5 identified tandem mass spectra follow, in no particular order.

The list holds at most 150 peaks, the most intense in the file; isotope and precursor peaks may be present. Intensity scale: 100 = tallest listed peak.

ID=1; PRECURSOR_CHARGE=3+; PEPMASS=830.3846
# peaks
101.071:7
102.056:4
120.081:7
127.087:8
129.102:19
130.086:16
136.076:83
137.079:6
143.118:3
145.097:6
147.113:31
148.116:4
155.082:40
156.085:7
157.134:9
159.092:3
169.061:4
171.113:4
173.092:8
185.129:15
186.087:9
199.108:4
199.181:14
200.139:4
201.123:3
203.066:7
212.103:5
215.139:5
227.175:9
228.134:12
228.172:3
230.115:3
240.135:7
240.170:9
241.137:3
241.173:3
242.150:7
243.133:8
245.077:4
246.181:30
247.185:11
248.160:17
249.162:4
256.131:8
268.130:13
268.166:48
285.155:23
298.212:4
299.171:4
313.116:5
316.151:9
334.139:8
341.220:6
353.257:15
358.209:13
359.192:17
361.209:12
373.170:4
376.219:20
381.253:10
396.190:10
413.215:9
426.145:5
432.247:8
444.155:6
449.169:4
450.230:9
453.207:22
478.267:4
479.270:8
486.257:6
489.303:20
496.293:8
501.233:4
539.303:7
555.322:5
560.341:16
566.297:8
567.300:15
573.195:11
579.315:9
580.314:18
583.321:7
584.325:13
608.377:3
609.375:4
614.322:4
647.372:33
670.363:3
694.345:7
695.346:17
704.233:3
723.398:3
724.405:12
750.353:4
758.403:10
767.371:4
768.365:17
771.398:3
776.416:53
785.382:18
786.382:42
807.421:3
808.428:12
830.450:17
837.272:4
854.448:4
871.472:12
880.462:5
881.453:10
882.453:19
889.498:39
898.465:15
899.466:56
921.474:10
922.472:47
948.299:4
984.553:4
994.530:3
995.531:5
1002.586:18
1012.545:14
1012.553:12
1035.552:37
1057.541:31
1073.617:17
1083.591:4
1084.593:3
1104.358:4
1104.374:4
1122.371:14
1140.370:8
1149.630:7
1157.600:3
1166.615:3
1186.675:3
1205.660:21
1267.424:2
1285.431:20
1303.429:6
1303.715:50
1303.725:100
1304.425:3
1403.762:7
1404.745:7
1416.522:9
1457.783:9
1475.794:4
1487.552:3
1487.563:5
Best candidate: EGGSMEMDESSYLALLESAIQTK [firm]
Formula: C104H169N25O41S2; Calculated mass: 2488.1349 Da; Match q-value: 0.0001
Peak identities: 101.071 Imm-Q, 102.056 a1, 129.102 y1-H2O, 130.086 y1-NH3, 136.076 Imm-Y, 137.079 Imm-Y iso1, 147.113 y1, 148.116 y1 iso1, 169.061 b2-H2O, 248.160 y2, 249.162 y2 iso1, 298.212 int(LAL), 313.116 b4-H2O, 358.209 y3-H2O, 359.192 y3-NH3, 376.219 y3, 444.155 b5-H2O, 489.303 y4, 560.341 y5, 573.195 b6-H2O, 647.372 y6, 704.233 b7-H2O, 758.403 y7-H2O, 768.365 y21^3, 776.416 y7, 837.272 b8, 889.498 y8, 948.299 b9-H2O, 1002.586 y9, 1073.617 y10, 1122.371 b11-H2O, 1285.431 b12-H2O, 1416.522 b13, 1487.563 b14

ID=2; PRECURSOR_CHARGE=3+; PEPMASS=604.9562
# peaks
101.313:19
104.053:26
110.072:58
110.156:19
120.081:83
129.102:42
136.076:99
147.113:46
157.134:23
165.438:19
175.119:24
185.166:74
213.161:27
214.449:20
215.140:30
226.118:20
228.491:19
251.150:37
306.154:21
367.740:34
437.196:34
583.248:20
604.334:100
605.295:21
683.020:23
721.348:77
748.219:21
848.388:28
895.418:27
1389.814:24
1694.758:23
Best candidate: EIHDGPAQMLANVMMR [good]
Formula: C75H125N23O23S3; Calculated mass: 1811.8481 Da; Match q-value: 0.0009
Peak identities: 104.053 Imm-M, 110.072 Imm-H, 175.119 y1, 215.140 a2, 226.118 int(GPA), 306.154 y2, 437.196 y3, 721.348 y6, 848.388 b8

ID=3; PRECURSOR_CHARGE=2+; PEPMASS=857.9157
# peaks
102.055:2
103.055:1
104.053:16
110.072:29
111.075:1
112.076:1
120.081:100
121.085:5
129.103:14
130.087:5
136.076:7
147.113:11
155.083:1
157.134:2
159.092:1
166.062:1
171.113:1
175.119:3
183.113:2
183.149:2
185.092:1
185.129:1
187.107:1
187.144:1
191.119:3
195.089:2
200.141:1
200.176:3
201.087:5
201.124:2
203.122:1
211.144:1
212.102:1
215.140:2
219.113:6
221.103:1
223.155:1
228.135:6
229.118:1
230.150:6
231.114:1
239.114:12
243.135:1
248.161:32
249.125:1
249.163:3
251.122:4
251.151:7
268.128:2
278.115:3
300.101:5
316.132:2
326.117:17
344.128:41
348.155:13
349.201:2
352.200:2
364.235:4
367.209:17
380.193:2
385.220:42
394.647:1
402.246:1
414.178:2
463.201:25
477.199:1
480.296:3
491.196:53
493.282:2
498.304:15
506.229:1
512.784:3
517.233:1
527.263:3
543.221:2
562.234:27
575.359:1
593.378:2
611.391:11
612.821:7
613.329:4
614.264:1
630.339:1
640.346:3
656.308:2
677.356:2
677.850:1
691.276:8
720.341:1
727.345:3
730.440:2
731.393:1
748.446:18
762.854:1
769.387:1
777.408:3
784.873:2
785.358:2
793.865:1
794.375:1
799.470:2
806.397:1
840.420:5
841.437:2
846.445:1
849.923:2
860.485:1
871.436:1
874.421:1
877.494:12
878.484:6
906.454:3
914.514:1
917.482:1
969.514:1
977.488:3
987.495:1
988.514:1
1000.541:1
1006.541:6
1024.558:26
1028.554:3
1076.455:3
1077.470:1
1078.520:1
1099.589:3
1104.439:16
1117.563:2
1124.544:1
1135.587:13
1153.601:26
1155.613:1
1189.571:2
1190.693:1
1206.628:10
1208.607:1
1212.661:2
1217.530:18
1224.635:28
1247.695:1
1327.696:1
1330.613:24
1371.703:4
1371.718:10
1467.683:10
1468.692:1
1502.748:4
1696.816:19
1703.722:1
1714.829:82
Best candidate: [Gln->pyro-Glu]-QTMFAEFEHLIHTK [firm]
Formula: C79H115N19O22S; Calculated mass: 1713.8185 Da; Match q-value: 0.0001
Peak identities: 102.055 Imm-E, 104.053 Imm-M, 110.072 Imm-H, 111.075 Imm-H iso1, 120.081 Imm-F, 121.085 Imm-F iso1, 129.103 y1-H2O, 130.087 y1-NH3, 147.113 y1, 185.092 a2, 191.119 int(FA-CO), 201.087 int(AE), 219.113 int(FA), 221.103 int(HT-H2O), 223.155 int(HL-CO), 230.150 y2-H2O, 239.114 int(HT), 248.161 y2, 249.163 y2 iso1, 251.151 int(HL), 316.132 a3, 326.117 b3-H2O, 344.128 b3, 348.155 int(FAE), 352.200 int(IHT), 364.235 int(HLI), 367.209 y3-H2O, 380.193 int(EHL), 385.220 y3, 414.178 int(FEH), 463.201 a4, 477.199 int(AEFE), 480.296 y4-H2O, 491.196 b4, 498.304 y4, 512.784 y8^2, 527.263 int(FEHL), 543.221 int(EFEH), 562.234 b5, 593.378 y5-H2O, 611.391 y5, 612.821 y10^2, 677.356 y11-H2O^2, 691.276 b6, 730.440 y6-H2O, 748.446 y6, 877.494 y7, 1006.541 y8-H2O, 1024.558 y8, 1076.455 a9, 1104.439 b9, 1135.587 y9-H2O, 1153.601 y9, 1206.628 y10-H2O, 1217.530 b10, 1224.635 y10, 1330.613 b11, 1371.703 y11, 1467.683 b12, 1468.692 b12 iso1, 1502.748 y12, 1714.829 precursor

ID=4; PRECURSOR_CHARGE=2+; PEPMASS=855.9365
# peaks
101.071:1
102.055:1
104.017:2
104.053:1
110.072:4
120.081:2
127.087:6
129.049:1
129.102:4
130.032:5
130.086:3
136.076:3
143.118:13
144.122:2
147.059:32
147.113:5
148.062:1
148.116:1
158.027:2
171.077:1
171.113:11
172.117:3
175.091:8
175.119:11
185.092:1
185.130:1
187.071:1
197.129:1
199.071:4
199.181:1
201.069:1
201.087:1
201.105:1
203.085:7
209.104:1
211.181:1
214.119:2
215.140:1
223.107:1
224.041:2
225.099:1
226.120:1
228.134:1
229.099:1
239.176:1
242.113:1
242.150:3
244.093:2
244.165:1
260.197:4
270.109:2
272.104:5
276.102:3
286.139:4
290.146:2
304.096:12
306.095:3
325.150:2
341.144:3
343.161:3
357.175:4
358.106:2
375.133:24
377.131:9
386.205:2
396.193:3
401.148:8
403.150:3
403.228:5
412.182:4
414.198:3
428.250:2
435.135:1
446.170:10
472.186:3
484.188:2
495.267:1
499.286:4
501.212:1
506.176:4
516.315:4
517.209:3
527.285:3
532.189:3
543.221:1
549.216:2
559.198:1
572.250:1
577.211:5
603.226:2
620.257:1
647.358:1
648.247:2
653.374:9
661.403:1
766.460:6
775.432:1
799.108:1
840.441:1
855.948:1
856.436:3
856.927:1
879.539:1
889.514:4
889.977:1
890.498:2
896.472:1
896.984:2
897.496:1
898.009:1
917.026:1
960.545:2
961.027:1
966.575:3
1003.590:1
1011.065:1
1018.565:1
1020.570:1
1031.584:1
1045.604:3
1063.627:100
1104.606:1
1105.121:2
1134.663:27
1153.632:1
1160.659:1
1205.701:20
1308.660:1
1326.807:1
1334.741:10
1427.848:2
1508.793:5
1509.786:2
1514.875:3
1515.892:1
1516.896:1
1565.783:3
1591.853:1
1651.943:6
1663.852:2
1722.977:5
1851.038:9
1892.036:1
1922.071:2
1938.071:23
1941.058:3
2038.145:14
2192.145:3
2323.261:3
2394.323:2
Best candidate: AMC[+71.0371]EAAPSIIHLLDR [good]
Peak identities: 102.055 Imm-E, 104.053 Imm-M, 110.072 Imm-H, 175.091 a2, 175.119 y1, 185.092 int(PS), 201.087 int(EA), 203.085 b2, 276.102 int(C[+71.0371]E-CO), 290.146 y2, 304.096 int(C[+71.0371]E), 306.095 int(MC[+71.0371]), 375.133 int(C[+71.0371]EA), 377.131 b3, 386.205 y3-NH3, 403.228 y3, 435.135 int(MC[+71.0371]E), 446.170 int(C[+71.0371]EAA), 499.286 y4-NH3, 506.176 b4, 516.315 y4, 549.216 a5, 559.198 b5-H2O, 577.211 b5, 620.257 a6, 648.247 b6, 653.374 y5, 661.403 int(PSIIHL), 766.460 y6, 879.539 y7, 966.575 y8, 1063.627 y9, 1134.663 y10, 1205.701 y11, 1334.741 y12, 1508.793 y13, 1509.786 y13 iso1

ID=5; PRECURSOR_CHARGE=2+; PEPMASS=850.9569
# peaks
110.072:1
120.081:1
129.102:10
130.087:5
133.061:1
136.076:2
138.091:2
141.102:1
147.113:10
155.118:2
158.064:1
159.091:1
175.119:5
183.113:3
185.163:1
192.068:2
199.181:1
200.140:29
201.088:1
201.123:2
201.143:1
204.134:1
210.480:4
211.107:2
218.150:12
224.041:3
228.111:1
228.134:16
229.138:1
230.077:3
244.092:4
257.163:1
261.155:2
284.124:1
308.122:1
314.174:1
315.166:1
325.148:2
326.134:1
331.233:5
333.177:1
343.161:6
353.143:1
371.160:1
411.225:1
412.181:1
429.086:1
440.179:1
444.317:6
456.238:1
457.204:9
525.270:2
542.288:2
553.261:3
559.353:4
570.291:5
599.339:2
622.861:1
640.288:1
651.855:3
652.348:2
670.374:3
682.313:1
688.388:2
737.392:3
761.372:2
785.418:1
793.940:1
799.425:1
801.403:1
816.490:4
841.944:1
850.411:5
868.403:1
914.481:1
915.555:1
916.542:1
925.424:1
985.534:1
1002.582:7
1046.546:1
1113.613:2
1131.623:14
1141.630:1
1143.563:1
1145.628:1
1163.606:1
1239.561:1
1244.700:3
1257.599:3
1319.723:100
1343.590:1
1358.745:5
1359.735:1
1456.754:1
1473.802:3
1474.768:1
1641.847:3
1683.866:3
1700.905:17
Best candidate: NLDNIESVKEDILAK [firm]
Formula: C73H125N19O27; Calculated mass: 1699.8992 Da; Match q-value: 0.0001
Peak identities: 129.102 y1-H2O, 130.087 y1-NH3, 147.113 y1, 200.140 a2, 201.123 y2-NH3, 201.143 a2 iso1, 211.107 b2-NH3, 218.150 y2, 228.134 b2, 229.138 b2 iso1, 230.077 int(DN), 315.166 a3, 325.148 b3-H2O, 326.134 b3-NH3, 331.233 y3, 343.161 b3, 440.179 b4-NH3, 444.317 y4, 457.204 b4, 553.261 b5-NH3, 559.353 y5, 570.291 b5, 622.861 y11^2, 670.374 y6-H2O, 682.313 b6-NH3, 688.388 y6, 737.392 y13^2, 785.418 y14-NH3^2, 793.940 y14^2, 816.490 y7, 841.944 precursor-H2O^2, 868.403 b8-NH3, 915.555 y8, 1002.582 y9, 1113.613 y10-H2O, 1131.623 y10, 1244.700 y11, 1257.599 b11, 1358.745 y12, 1456.754 y13-NH3, 1473.802 y13, 1700.905 precursor

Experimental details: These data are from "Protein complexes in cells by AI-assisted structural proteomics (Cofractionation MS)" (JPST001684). Organism(s): Bacillus subtilis subsp. subtilis str. 168. Digestion was done with trypsin. The spectra were recorded on Q Exactive.